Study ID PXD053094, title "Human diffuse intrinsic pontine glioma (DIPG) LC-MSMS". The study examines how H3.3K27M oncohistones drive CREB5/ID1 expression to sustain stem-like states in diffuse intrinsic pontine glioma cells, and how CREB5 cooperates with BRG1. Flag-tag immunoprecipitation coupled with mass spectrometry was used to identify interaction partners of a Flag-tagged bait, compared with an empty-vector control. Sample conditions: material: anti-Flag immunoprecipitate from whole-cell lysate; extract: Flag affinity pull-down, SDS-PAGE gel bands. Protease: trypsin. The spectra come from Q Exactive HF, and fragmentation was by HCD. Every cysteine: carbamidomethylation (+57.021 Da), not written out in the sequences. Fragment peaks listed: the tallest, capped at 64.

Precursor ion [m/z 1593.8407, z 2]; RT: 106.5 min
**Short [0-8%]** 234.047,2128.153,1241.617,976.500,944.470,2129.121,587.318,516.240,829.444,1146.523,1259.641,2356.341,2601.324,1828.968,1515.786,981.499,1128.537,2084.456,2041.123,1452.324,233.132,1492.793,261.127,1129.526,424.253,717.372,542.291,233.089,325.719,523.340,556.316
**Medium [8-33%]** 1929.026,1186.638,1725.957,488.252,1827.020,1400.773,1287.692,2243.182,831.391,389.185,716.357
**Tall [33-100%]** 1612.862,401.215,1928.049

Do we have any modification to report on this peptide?
Yes, namely oxidation on M1.

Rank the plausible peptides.
M[Oxidation]IQVVDEIDSITTLPDLTPLFISIDPER - almost certain

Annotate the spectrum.
m/z 1612.862: y14
m/z 401.215: y3
m/z 1928.049: y17
m/z 1186.638: y10
m/z 1725.957: y15
m/z 488.252: b4
m/z 1827.020: y16
m/z 1400.773: y12
m/z 1287.692: y11
m/z 2243.182: y20
m/z 831.391: b7
m/z 389.185: b3
m/z 716.357: y6
m/z 2128.153: y19
m/z 1241.617: b11-18
m/z 976.500: y8
m/z 944.470: b8
m/z 587.318: b5
m/z 516.240: y4
m/z 829.444: y7
m/z 1146.523: b10
m/z 1259.641: b11
m/z 1515.786: y13
m/z 1128.537: b10-18
m/z 2041.123: y18
m/z 233.132: a2
m/z 261.127: b2
m/z 1129.526: b10-17
m/z 424.253: b4-64